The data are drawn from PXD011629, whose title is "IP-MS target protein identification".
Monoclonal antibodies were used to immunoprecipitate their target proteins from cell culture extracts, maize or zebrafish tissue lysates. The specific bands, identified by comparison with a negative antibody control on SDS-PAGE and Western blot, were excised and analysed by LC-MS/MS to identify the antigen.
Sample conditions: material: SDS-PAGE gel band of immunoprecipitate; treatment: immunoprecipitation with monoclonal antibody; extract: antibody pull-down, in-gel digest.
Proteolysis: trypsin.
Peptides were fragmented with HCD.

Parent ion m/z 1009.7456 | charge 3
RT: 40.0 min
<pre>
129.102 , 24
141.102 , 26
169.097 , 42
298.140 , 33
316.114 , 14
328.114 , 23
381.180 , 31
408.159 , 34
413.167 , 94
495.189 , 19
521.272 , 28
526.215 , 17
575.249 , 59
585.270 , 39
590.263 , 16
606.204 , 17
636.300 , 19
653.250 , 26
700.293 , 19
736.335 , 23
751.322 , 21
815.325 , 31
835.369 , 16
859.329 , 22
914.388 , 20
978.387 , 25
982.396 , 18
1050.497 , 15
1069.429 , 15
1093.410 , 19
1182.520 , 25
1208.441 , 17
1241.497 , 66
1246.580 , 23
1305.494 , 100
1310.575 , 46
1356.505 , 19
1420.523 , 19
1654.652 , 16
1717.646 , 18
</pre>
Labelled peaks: [(381.18, "y3 +SM(ox)K"), (585.27, "y5 +GF"), (700.29, "y6 +D"), (815.33, "y7 +D"), (978.39, "y8 +Y"), (1093.41, "y9 +D"), (1208.44, "y10 +D"), (1305.49, "y11 +P"), (653.25, "y11++"), (1420.52, "y12 +D"), (1717.65, "y15 +PAE"), (859.33, "y15++"), (575.25, "b5"), (835.37, "b7 +PY"), (982.40, "b8 +M(ox)"), (1069.43, "b9 +S"), (1182.52, "b10 +I"), (1310.58, "b11 +Q"), (129.10, "y1-H2O"), (521.27, "y5-CH4SO"), (636.30, "y6-CH4SO"), (751.32, "y7-CH4SO"), (914.39, "y8-CH4SO"), (526.22, "b9-H2O++"), (1246.58, "b11-CH4SO"), (1241.50, "b22-H2O++"), (141.10, "internal-PA-CO"), (169.10, "internal-PA"), (298.14, "internal-PAE"), (316.11, "internal-AED"), (328.11, "internal-DPD"), (408.16, "internal-PYM(ox)"), (413.17, "internal-PAED"), (495.19, "internal-PYM(ox)S"), (606.20, "internal-PDDYD"), (736.34, "internal-PYM(ox)SIQ")]
Top hit: MEKGEPYM(ox)SIQPAEDPDDYDDGFSM(ox)K
Match probability: 99%
Modified residues: oxidation on M8 and oxidation on M25
Elemental formula: C128H187N29O50S3
Precursor mass error: +0.2 ppm
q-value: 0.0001
Protein: SWI/SNF-related matrix-associated actin-dependent regulator of chromatin subfamily E member 1 (SMARCE1, Q969G3)
Observed mass: 3026.215 Da